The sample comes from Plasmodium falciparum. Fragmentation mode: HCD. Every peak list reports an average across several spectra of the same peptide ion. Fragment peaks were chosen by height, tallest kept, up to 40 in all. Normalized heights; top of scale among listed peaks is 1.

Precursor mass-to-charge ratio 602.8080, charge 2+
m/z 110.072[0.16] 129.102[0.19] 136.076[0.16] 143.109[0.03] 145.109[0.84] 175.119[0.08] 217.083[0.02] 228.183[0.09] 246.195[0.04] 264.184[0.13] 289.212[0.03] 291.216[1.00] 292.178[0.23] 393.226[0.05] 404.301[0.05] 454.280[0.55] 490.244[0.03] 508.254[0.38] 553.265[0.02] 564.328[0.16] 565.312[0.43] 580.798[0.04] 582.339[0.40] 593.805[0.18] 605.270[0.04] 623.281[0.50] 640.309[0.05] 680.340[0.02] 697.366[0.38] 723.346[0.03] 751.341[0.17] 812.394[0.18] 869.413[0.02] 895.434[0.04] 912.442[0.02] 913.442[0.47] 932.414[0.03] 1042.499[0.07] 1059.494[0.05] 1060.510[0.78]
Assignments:
| m/z | ion |
|---|---|
| 136.08 | immonium Y |
| 145.11 | whole tag |
| 217.08 | int TD |
| 264.18 | a1 |
| 291.22 | y1 |
| 292.18 | b1 |
| 393.23 | b2 |
| 454.28 | y2 |
| 490.24 | b3-H2O |
| 508.25 | b3 |
| 564.33 | y3-H2O |
| 565.31 | y3-NH3 |
| 582.34 | y3 |
| 593.81 | precursor-H2O 2+ |
| 605.27 | b4-H2O |
| 623.28 | b4 |
| 680.34 | y4-NH3 |
| 697.37 | y4 |
| 723.35 | a5 |
| 751.34 | b5 |
| 812.39 | y5 |
| 895.43 | y6-H2O |
| 913.44 | y6 |
First choice: (itraq4)-FTDDQYK(itraq4)
Estimated confidence: secure
Calculated mass: 1203.6015 Da
Explained intensity: 78%